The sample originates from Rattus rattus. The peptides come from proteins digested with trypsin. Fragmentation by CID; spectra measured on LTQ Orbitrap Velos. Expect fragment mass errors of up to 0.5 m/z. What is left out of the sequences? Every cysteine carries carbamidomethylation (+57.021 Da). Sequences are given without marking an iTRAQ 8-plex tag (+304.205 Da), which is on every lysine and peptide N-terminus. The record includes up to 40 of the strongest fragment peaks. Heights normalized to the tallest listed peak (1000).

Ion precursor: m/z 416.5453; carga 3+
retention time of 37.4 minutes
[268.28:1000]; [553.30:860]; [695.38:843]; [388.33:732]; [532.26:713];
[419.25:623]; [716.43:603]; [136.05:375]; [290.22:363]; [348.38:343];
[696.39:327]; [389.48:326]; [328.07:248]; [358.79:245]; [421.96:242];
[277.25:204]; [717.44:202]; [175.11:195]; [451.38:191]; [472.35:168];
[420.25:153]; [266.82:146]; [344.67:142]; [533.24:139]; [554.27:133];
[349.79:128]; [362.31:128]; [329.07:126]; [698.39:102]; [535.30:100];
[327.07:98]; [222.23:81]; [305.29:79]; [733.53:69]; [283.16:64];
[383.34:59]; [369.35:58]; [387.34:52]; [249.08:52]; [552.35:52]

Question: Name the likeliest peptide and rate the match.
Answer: TM[Oxidation]YLEDR (prob. 99%)

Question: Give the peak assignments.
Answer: b2 = 553.30, y5 = 695.38, y4 = 532.26, y3 = 419.25, b3 = 716.43, imm Y = 136.05, y2 = 290.22, y5++ = 348.38, y5 iso1 = 696.39, y6++ = 421.96, b3 iso1 = 717.44, y1 = 175.11, y3 iso1 = 420.25, y4++ = 266.82, y4 iso1 = 533.24, b2 iso1 = 554.27, b3-H2O = 698.39, b2-H2O = 535.30

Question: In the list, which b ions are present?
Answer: b2 and b3.

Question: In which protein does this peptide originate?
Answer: Ras-related protein Rab-6A (Rab6a, Q9WVB1, Rattus norvegicus), residues 54 to 60; number of other genes with the same peptide: 2.